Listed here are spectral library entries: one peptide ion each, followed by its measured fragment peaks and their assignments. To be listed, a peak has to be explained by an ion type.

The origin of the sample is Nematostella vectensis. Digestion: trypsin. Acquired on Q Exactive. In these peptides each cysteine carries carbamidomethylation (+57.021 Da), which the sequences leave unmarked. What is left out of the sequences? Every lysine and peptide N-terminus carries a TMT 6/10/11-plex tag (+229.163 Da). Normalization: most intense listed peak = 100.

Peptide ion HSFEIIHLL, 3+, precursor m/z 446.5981
mz[102.055]=2 [immonium E]
mz[110.071]=100 [immonium H]
mz[120.081]=45 [immonium F]
mz[132.102]=2 [y1]
mz[184.118]=9 [b1 2+]
mz[218.629]=3 [b2-H2O 2+]
mz[223.155]=10 [IH-CO internal]
mz[227.633]=9 [b2 2+]
mz[230.169]=17 [cleaved tag]
mz[245.185]=3 [y2]
mz[251.149]=16 [IH internal]
mz[277.117]=2 [FE internal]
mz[301.167]=2 [b3 2+]
mz[339.233]=5 [a1]
mz[356.682]=2 [b4-H2O 2+]
mz[364.233]=10 [y3-H2O]
mz[367.228]=18 [b1]
mz[382.244]=8 [y3]
mz[422.230]=8 [b5 2+]
mz[426.263]=3 [a2]
mz[436.249]=7 [b2-H2O]
mz[454.259]=17 [b2]
mz[493.275]=3 [EIIH internal]
mz[573.332]=9 [a3]
mz[601.327]=3 [b3]
mz[702.371]=2 [a4]
mz[730.370]=44 [b4]
mz[815.454]=2 [a5]
mz[825.440]=3 [b5-H2O]
mz[843.451]=17 [b5]
mz[956.537]=6 [b6]
ID confidence: firm